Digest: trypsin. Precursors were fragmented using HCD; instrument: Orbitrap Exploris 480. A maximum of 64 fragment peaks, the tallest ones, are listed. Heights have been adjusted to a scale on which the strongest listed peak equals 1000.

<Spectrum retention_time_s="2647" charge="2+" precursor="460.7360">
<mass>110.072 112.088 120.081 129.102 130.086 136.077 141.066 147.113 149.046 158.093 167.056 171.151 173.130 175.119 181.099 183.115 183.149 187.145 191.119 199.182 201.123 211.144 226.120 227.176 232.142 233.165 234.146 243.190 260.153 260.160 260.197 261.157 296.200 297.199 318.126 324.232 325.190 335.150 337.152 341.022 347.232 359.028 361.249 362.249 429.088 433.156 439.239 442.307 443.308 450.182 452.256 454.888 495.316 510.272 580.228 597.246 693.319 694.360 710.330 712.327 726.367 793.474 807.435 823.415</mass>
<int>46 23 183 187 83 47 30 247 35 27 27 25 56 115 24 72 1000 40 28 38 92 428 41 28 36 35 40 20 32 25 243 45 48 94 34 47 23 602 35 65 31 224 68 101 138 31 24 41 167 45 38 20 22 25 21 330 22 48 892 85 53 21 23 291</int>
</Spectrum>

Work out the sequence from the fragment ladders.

The precursor ion (m/z 460.7360, charge 2+) has a neutral mass of 919.457 Da.

y ladder from the C-terminus, baseline water + proton = 19.018:
y1 175.119: +156.101 = R
y2 335.150: +160.031 = C(+57.02)
y3 450.182: +115.032 = D
y4 597.246: +147.064 = F
y5 710.330: +113.084 = L/I
y6 823.415: +113.085 = L/I
Mass difference, last y ion to MH+: 97.05 = P

b ions in order from the N-terminus, measured from a proton (1.007):
b2 211.144: +210.137 = a gap (could be L/I + P, in either order)
b3 324.232: +113.088 = L/I

Peptide: PIIFDC[Carbamidomethyl]R | calculated mass: 919.459 Da. Caveat: nothing in these steps tells L from I.

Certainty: 0.99
Marked peaks:
175.119  y1 +R
335.150  y2 +C[Carbamidomethyl]
450.182  y3 +D
597.246  y4 +F
710.330  y5 +I
823.415  y6 +I
211.144  b2 +PI
324.232  b3 +I
158.093  y1-NH3
318.126  y2-NH3
183.149  a2
199.182  internal II-CO
227.176  internal II
112.088  Imm-R-NH3
120.081  Imm-F